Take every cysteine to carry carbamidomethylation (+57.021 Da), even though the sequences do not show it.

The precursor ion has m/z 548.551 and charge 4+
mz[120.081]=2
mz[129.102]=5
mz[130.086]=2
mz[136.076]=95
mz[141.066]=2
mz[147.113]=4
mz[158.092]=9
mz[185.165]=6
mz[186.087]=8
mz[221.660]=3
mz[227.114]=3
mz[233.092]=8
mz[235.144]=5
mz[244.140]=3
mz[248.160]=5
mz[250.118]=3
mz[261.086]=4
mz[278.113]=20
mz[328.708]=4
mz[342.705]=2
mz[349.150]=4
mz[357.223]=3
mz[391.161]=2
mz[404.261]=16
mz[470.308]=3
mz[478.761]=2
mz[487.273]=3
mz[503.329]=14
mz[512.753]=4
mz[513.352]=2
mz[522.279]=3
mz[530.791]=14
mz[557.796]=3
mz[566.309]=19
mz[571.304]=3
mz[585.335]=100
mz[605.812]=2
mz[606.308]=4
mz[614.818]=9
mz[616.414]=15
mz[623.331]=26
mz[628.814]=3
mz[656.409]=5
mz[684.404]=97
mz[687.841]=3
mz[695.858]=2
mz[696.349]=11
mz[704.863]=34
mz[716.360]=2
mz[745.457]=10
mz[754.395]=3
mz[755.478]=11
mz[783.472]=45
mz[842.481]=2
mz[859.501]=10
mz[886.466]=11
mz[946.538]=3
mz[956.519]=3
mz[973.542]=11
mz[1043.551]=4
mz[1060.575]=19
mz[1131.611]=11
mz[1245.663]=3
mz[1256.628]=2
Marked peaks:
* 585.335 = b5
* 684.404 = b6
* 136.076 = Y immonium
* 783.472 = b7
* 704.863 = y12^2
* 623.331 = y11^2
* 278.113 = int(YN)
* 1060.575 = b9
* 566.309 = b10^2
* 404.261 = y3
* 616.414 = y5
* 530.791 = b9^2
* 503.329 = y4
* 1131.611 = b10
* 755.478 = a7
* 973.542 = y8
* 696.349 = y12-NH3^2
* 745.457 = y6
* 859.501 = y7
* 614.818 = y11-NH3^2
* 158.092 = int(NA-CO)
* 186.087 = int(NA)
* 248.160 = y2
* 129.102 = y1-H2O
* 656.409 = a6
* 349.150 = int(YNA)
* 147.113 = y1
* 1043.551 = b9-NH3
* 522.279 = b9-NH3^2
* 487.273 = y8^2
* 227.114 = b2-NH3
* 946.538 = b8
* 470.308 = b4
* 557.796 = b10-NH3^2
* 357.223 = b3
* 244.140 = b2
* 1245.663 = y11
* 754.395 = y13^2
* 250.118 = int(YN-CO)
* 956.519 = y8-NH3
* 478.761 = y8-NH3^2
* 130.086 = y1-NH3
* 695.858 = y12-H2O^2
* 342.705 = b6^2
Ranking:
  SRIIDVVYNASNNELVRTK (prob. 99%)
Chemical formula: C94H159N29O31; Monoisotopic mass: 2190.1757 Da; Explained intensity: 90%; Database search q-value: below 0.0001; Neutral mass: 2190.175 Da; Residues the ladder does not order: S1-R2

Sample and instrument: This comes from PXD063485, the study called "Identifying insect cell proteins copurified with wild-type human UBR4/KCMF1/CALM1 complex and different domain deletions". Derived from Trichoplusia ni. The sample: strain: High Five cells; material: purified recombinant human UBR4/KCMF1/CALM1 complex with copurified insect proteins; extract: HisTrap affinity and size-exclusion purification. Enzyme used for proteolysis: trypsin. Fragment spectra were generated by HCD and measured on Orbitrap Exploris 480.